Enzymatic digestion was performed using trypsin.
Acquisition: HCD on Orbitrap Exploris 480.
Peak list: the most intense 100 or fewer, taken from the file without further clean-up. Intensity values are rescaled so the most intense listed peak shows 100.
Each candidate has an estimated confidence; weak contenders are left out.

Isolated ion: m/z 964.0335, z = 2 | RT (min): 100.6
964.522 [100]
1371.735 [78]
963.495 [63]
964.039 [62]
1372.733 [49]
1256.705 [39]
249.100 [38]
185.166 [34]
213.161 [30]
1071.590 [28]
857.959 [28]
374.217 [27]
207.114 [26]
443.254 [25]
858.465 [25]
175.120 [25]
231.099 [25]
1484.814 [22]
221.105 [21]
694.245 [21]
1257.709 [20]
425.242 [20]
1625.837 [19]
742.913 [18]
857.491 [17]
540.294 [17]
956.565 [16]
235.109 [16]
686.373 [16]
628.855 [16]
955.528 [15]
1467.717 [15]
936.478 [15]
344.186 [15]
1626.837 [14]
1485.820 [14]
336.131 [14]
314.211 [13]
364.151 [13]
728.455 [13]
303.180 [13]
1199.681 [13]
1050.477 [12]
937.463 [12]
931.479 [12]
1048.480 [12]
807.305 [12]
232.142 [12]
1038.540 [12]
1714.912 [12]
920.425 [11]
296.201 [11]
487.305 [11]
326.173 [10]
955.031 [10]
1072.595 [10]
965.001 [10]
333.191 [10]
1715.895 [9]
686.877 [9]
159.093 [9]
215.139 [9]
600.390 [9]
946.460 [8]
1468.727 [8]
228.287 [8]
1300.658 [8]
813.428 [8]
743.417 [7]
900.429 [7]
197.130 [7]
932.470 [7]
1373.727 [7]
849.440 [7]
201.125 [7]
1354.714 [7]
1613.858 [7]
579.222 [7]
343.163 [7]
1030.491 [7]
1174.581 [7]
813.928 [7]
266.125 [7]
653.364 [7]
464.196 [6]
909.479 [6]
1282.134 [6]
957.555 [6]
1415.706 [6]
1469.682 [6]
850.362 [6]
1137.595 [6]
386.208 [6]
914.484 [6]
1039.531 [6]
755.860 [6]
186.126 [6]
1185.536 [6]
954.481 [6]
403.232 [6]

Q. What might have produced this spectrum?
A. VITELN(deam)GKDVEQLIAAGR
Probability: 99%

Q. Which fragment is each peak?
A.
ion	m/z
y1	175.120
a2	185.166
GK internal	186.126
IT-18 internal	197.130
b2	213.161
IT internal	215.139
TE internal	231.099
y2	232.142
b3-18	296.201
y3	303.180
b3	314.211
ITE-18 internal	326.173
ITE internal	344.186
y4	374.217
b4-18	425.242
b4	443.254
y5	487.305
y6	600.390
y12^2	628.855
b6-18	653.364
y13^2	686.373
y13^2 13C	686.877
y7	728.455
y14^2	742.913
y14^2 13C	743.417
y16-17^2	849.440
y8	857.491
y16^2	857.959
y16^2 13C	858.465
b9-17	954.481
p-18^2	955.031
p-17^2	955.528
y9	956.565
p^2	964.039
y10	1071.590
y10 13C	1072.595
y11	1199.681
y12	1256.705
y12 13C	1257.709
y13-17	1354.714
y13	1371.735
y13 13C	1372.733
y13 13C2	1373.727
y14	1484.814
y14 13C	1485.820
y15	1613.858
y16	1714.912

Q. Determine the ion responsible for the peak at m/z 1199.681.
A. That's y11 at m/z 1199.681, in other words the last 11 residues (KDVEQLIAAGR), charge 1+.

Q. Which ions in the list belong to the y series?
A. y1, y2, y3, y4, y5, y6, y7, y8, y9, y10, y11, y12, y13, y14, y15 and y16.

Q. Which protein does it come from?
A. Large ribosomal subunit protein P2 (RpP2, Q5UAT9), residues 42 to 59 (not unique: other genes encoding it, 1).

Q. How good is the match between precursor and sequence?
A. Using the theoretical m/z of 964.0284, one obtains an error of +5.3 ppm.